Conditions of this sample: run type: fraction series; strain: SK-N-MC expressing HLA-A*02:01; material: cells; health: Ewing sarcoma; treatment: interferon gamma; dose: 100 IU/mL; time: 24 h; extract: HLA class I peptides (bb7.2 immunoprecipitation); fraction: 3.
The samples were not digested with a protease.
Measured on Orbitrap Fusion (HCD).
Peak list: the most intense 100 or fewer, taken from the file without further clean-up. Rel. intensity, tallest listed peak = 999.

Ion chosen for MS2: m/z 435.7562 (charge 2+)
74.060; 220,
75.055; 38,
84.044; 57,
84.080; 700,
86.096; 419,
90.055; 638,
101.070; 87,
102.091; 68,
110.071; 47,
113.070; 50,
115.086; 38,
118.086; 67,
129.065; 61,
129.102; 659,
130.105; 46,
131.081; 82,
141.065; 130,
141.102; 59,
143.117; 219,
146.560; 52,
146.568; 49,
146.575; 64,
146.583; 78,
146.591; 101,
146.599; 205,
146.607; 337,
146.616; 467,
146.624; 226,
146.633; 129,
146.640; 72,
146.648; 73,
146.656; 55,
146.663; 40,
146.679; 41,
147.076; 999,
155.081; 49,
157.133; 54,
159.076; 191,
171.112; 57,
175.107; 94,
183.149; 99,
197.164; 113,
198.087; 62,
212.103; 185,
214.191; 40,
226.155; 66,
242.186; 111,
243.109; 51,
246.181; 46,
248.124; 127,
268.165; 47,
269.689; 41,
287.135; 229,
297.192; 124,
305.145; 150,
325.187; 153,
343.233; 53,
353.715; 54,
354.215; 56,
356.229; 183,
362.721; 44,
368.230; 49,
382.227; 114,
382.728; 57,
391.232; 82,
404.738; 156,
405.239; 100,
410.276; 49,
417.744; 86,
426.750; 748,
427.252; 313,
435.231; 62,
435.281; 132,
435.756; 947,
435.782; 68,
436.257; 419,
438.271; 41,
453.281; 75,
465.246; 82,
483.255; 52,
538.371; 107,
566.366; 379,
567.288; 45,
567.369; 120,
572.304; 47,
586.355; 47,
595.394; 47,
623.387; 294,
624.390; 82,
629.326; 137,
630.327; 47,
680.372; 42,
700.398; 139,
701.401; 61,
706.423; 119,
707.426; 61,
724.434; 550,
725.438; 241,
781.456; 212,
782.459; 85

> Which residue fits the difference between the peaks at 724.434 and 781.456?
The peaks are 57.022 apart, matching glycine (G) with residue mass 57.021.

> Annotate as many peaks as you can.
immonium T (74.060), immonium K-NH3 (84.080), immonium L/I (86.096), y1 (90.055), y2-H2O (129.065), GT-CO internal (131.081), GT-H2O internal (141.065), IG-CO internal (143.117), y2 (147.076), GP internal (155.081), GT internal (159.076), IG internal (171.112), GGP internal (212.103), a2 (214.191), b2 (242.186), y3 (248.124), GPL internal (268.165), y4-H2O (287.135), y4 (305.145), IGGP internal (325.187), b8-H2O++ (353.715), b4 (356.229), b8++ (362.721), b9-H2O++ (382.227), b9-H2O++ M+1 (382.728), b9++ (391.232), p-H2O++ (426.750), p-H2O++ M+1 (427.252), p++ (435.756), p++ M+1 (436.257), b5 (453.281), a6 (538.371), b6 (566.366), b6 M+1 (567.369), y7 (572.304), a7 (595.394), b7 (623.387), b7 M+1 (624.390), y8 (629.326), y8 M+1 (630.327), b8-H2O (706.423), b8-H2O M+1 (707.426), b8 (724.434), b8 M+1 (725.438), b9 (781.456), b9 M+1 (782.459)

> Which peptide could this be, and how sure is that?
KIGGPLGTGA (confidence 99%)

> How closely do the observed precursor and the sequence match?
Against the calculated m/z of 435.7558, the error is +0.9 ppm.

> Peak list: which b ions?
b2, b4, b5, b6, b7, b8 and b9.

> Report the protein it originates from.
Nuclear pore complex protein Nup98-Nup96 (NUP98, P52948), residues 455 to 464.

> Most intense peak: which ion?
The annotation at m/z 147.076 is y2, which stands for the last 2 residues (GA), charge 1+.